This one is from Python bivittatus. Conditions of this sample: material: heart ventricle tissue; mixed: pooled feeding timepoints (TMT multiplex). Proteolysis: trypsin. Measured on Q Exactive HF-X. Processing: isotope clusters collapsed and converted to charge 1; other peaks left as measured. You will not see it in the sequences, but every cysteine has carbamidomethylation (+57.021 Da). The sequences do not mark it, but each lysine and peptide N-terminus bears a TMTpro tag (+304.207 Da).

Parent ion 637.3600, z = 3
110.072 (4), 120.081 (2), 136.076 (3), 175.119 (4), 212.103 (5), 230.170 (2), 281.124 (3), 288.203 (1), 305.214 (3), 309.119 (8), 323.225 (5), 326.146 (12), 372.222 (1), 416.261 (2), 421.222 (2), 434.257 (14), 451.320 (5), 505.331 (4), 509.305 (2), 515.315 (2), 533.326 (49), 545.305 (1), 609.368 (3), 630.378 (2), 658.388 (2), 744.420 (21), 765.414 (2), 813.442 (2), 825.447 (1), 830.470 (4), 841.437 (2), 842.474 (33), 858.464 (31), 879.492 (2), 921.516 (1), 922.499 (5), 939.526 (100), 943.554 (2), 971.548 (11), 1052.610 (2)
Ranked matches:
- EVPNNLPPSLEQLR (prob. 0.99)
Mods: only the fixed ones; Elemental formula: C78[13C]7H141N21[15N]2O26; Theoretical neutral mass: 1909.0594 Da; Error: -0.6 ppm; Matched intensity: 88%; Cleavages seen: 12 of 13; Organism: Python bivittatus; Measured neutral mass: 1909.058 Da; Residues the ladder does not order: P8-S9
Assignments:
175.119	y1
288.203	y2
416.261	y3
545.305	y4
658.388	y5
842.474	y7
939.526	y8
1052.610	y9
434.257	b1
533.326	b2
630.378	b3
744.420	b4
858.464	b5
971.548	b6
825.447	y7-NH3
921.516	y8-H2O
922.499	y8-NH3
515.315	b2-H2O
841.437	b5-NH3
505.331	a2
830.470	a5
943.554	a6
212.103	int PN
326.146	int PNN
305.214	intact tag